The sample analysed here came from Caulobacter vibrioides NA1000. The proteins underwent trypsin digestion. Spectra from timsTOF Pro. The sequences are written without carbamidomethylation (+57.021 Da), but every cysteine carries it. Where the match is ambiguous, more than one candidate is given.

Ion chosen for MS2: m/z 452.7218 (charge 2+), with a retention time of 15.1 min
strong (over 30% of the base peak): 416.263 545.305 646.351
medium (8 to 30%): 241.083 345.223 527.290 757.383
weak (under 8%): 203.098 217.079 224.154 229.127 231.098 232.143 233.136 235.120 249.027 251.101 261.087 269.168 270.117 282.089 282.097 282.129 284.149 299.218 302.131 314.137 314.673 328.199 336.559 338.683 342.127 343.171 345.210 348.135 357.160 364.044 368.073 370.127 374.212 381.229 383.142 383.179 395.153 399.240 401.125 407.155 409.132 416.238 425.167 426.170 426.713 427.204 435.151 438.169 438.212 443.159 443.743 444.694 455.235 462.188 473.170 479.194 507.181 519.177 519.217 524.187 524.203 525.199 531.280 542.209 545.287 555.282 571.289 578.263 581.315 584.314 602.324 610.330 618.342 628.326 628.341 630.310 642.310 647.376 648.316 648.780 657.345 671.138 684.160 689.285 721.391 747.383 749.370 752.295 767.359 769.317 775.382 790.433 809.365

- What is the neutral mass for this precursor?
  Taking the proton mass 1.00728 off the m/z and then multiplying by 2 gives 903.429 Da.

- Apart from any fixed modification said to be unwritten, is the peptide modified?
  No, none.

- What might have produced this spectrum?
  EETEAIGR
How sure: 0.99
Next best: nothing close

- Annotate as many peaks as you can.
  232.14 [y2 +GR] | 345.22 [y3 +I] | 416.26 [y4 +A] | 545.31 [y5 +E] | 646.35 [y6 +T] | 775.38 [y7 +E] | 328.20 [y3-17] | 399.24 [y4-17] | 527.29 [y5-18] | 628.34 [y6-18] | 314.67 [y6-18^2] | 757.38 [y7-18] | 241.08 [b2-18] | 342.13 [b3-18] | 542.21 [b5-18] | 231.10 [a2]

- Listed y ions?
  y2, y3, y4, y5, y6 and y7.

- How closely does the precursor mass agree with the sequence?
  The calculated m/z is 452.7222, so the error is -0.8 ppm.

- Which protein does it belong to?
  TonB-dependent outer membrane receptor ChvT (chvT, A0A0H3CCA6), residues 661 to 668.

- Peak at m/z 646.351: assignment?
  Ion: y6. m/z: 646.351. Corresponds to the last 6 residues (TEAIGR), charge 1+.